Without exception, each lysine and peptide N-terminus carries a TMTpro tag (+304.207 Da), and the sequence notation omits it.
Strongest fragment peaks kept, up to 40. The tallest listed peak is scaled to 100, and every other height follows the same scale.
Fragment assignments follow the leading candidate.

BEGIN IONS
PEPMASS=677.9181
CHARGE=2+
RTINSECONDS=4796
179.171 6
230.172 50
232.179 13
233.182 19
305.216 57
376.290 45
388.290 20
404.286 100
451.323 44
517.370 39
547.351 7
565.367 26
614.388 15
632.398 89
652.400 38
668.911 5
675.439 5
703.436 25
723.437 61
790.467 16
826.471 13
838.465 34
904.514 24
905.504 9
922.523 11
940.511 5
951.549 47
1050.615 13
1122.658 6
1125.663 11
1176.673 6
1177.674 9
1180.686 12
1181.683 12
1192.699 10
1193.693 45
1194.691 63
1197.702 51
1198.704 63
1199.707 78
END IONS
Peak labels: 305.216 is whole tag, 376.290 is a1, 404.286 is b1, 451.323 is y1, 517.370 is b2, 565.367 is y2, 614.388 is b3-H2O, 632.398 is b3, 652.400 is y3, 668.911 is precursor-H2O++, 675.439 is a4, 703.436 is b4, 723.437 is y4, 790.467 is b5, 838.465 is y5, 904.514 is b6, 951.549 is y6
Assignment: VLDASNK (prob. 99%)
Modifications: only the fixed ones; Monoisotopic mass: 1353.8113 Da; Backbone bonds with an ion: 6 of 6; Protein: Rho guanine nucleotide exchange factor 9 (Arhgef9, Q3UTH8); Protein positions: 37-43; Species: Mus musculus

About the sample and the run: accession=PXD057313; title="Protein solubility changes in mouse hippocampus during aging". The sample was sourced from Mus musculus. The sample: run type: fraction series; material: hippocampus; fraction: 1. The proteins underwent trypsin digestion. Note that the data were acquired on Orbitrap Exploris 480 with HCD fragmentation.